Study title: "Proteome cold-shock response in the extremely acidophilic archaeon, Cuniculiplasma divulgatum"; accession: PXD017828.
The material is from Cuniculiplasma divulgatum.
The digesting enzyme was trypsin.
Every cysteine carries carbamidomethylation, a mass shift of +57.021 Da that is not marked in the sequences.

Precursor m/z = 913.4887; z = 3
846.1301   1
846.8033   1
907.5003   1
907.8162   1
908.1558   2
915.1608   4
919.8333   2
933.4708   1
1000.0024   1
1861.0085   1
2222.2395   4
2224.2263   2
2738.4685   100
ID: AMSNICTNQALLAIASSAYLSILGKK [toss-up]
Precursor neutral mass: 2737.444 Da
Assignments:
y24(3+)	846.13
precursor-H2O(3+)	907.50
precursor-NH3(3+)	907.82
precursor-NH3(3+) iso1	908.16
y21	2222.24
precursor	2738.47